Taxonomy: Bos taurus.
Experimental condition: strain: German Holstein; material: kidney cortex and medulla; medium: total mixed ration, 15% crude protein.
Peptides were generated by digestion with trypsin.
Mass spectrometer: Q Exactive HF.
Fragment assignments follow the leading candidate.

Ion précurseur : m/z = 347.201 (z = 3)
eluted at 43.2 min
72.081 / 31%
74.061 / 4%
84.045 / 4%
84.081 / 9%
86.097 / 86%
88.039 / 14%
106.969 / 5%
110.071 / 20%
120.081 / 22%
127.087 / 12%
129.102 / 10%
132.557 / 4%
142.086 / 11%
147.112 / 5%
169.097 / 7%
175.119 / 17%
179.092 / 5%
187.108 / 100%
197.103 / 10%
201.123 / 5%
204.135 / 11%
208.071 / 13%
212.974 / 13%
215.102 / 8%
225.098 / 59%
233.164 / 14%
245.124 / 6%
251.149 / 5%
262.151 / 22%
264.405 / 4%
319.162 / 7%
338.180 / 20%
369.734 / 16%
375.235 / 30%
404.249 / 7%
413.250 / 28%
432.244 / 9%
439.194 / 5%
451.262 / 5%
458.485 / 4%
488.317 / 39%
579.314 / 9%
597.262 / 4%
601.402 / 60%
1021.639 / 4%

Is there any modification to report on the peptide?
None to report.

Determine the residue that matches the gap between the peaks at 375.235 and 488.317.
The spacing of 113.082 matches leucine or isoleucine (L/I), whose residue mass is 113.084.

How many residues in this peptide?
Number of residues: 9.

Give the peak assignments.
y1 +R: 175.119
y2 +S: 262.151
y3 +I: 375.235
y4 +I: 488.317
y5 +L: 601.402
y6²⁺ +H: 369.734
y7²⁺ +S: 413.250
b2 +DV: 215.102
b4 +SH: 439.194
y2-NH3: 245.124
y7-H2O²⁺: 404.249
a1: 88.039
a2: 187.108
int SH-CO: 197.103
int IS: 201.123
int SH: 225.098
int HL: 251.149
int SHL: 338.180
int SHLI: 451.262
imm(V): 72.081
imm(L/I): 86.097
imm(H): 110.071

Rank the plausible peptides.
DVSHLIISR 99%

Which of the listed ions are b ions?
b2 and b4.

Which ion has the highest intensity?
For m/z 187.108, the assignment is a2: the first 2 residues (DV), charge 1+, minus CO.

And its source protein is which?
Cytochrome P450 family 4 subfamily A member 59 (CYP4A11, A0ABI0NZF4), residues 223 to 231.